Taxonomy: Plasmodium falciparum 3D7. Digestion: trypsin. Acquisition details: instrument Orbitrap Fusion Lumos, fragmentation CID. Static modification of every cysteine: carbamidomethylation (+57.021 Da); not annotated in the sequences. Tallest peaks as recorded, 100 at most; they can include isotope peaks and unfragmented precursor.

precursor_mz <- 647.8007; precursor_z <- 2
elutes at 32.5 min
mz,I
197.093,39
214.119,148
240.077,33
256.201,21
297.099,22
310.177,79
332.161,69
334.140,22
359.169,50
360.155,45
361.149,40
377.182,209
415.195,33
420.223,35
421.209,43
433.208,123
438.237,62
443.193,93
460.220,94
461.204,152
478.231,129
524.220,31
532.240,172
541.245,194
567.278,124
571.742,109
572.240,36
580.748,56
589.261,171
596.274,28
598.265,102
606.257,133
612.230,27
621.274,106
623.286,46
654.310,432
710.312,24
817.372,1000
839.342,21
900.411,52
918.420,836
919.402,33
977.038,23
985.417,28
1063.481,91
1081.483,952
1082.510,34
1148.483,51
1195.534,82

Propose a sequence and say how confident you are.
VNYTYSEQYK
ID confidence: 0.99

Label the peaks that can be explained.
mz,ion
197.093,b2-NH3
214.119,b2
310.177,y2
359.169,b3-H2O
360.155,b3-NH3
377.182,b3
420.223,y3-H2O
421.209,y3-NH3
438.237,y3
460.220,b4-H2O
461.204,b4-NH3
478.231,b4
532.240,y8-H2O++
541.245,y8++
567.278,y4
589.261,y9-H2O++
598.265,y9++
623.286,b5-H2O
654.310,y5
710.312,b6-H2O
817.372,y6
900.411,y7-H2O
918.420,y7
1063.481,y8-H2O
1081.483,y8
1148.483,b9
1195.534,y9

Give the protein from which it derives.
Merozoite surface protein MSA180 (PF3D7_1014100, Q8IJQ4), residues 643 to 652.

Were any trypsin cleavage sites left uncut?
No missed cleavages.

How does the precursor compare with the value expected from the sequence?
m/z calculated: 647.8011. Resulting error: -0.7 ppm.

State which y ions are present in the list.
y2, y3, y4, y5, y6, y7, y8 and y9.